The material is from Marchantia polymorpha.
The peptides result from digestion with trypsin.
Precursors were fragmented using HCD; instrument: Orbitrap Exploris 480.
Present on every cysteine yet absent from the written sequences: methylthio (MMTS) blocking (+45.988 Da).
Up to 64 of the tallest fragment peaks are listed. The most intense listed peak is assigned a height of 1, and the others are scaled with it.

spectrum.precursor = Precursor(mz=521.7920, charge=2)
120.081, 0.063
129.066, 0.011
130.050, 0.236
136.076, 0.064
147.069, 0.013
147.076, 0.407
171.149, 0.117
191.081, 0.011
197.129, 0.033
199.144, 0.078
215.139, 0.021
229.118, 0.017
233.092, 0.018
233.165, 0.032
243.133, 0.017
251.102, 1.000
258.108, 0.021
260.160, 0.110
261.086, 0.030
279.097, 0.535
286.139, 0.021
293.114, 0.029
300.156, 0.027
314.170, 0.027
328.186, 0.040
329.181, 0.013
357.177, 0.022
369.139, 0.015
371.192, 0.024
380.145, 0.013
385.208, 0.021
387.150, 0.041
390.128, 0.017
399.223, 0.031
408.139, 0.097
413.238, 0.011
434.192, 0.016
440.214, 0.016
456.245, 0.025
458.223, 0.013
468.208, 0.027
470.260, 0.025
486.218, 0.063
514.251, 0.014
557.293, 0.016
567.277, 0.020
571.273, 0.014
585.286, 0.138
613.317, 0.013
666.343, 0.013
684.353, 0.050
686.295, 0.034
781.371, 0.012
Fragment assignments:
m/z 129.066: y1-H2O
m/z 130.050: y1-NH3
m/z 147.076: y1
m/z 171.149: a2
m/z 199.144: b2
m/z 243.133: y2-NH3
m/z 258.108: internal AAD
m/z 260.160: y2
m/z 286.139: internal ADV
m/z 300.156: internal VEA
m/z 314.170: internal DVV
m/z 328.186: b3
m/z 357.177: internal AADV
m/z 371.192: internal VEAA
m/z 385.208: internal ADVV
m/z 387.150: internal EAAD
m/z 399.223: b4
m/z 470.260: b5
m/z 557.293: a6
m/z 567.277: b6-H2O
m/z 585.286: b6
m/z 666.343: b7-H2O
m/z 684.353: b7
Potential peptides:
* VVEAADVVIQ (prob. 0.99)
Precursor error: -1.1 ppm; Bond coverage: 8 of 9; Protein match: CP-type G domain-containing protein (AXG93_4697s1010, A0A176VR49); Protein positions: 152-161; Protein's organism: Marchantia polymorpha; Measured neutral mass: 1041.569 Da; Cleavage: one end was not made by the enzyme; Order not fixed by the main ion series: none